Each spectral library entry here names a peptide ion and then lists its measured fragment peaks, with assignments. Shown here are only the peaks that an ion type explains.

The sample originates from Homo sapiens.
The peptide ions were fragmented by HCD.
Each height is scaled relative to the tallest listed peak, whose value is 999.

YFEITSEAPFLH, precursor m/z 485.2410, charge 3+
110.073 101 immonium H
120.082 85 immonium F
136.077 409 immonium Y
156.078 871 y1
199.074 84 int. SE-H2O
215.141 105 int. IT
217.083 80 int. SE
217.135 86 int. PF-CO
245.131 420 int. PF
257.147 590 y4^2
269.163 512 y2
277.121 164 int. FE
283.147 417 a2
311.143 244 b2
358.214 106 int. PFL
416.233 226 y3
440.183 374 b3
513.287 999 y4
553.272 112 b4
584.325 281 y5
Posterior probability: 0.99

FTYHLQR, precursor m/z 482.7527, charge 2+
110.071 279 immonium H
120.081 512 immonium F
136.075 352 immonium Y
175.118 171 y1
176.119 35 y1 13C
221.128 383 a2
231.112 105 b2-H2O
249.123 228 b2
251.152 24 int. HL
273.134 35 int. YH-CO
277.163 613 y4^2
301.129 136 int. YH
303.177 202 y2
358.695 437 y5^2
400.215 30 y6-H2O^2
402.174 36 int. TYH
409.220 281 y6^2
414.211 149 int. YHL
416.260 654 y3
473.743 138 precursor-H2O^2
521.249 38 a4
549.245 52 b4
553.318 731 y4
699.362 36 y5-NH3
716.382 999 y5
817.434 269 y6
Posterior probability: 0.99

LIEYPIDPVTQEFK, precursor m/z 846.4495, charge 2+
120.082 50 immonium F
129.103 30 y1-H2O
136.076 106 immonium Y
147.113 31 y1
183.149 187 int. PI-CO
199.181 786 a2
211.145 97 int. PI
215.139 70 int. IE-CO
227.176 723 b2
229.118 61 int. ID
243.134 109 int. IE
265.119 161 int. EY-CO
293.113 54 int. EY
294.181 66 y2
326.171 286 int. PID
328.222 67 a3
356.218 612 b3
359.156 46 int. TQE
423.223 57 y3
489.233 62 int. YPID
551.282 82 y4
555.275 93 int. PVTQE
587.313 170 y10^2
587.813 194 y10^2 13C
652.331 186 y5
668.838 99 y11^2
702.343 29 int. PVTQEF
724.857 78 y12-NH3^2
751.398 74 y6
831.423 73 y7-NH3
848.452 919 y7
963.477 338 y8
1076.556 142 y9
1173.617 999 y10
1336.682 134 y11
1337.678 137 y11 13C
1447.702 65 y12-H2O
1465.731 115 y12
Posterior probability: 0.99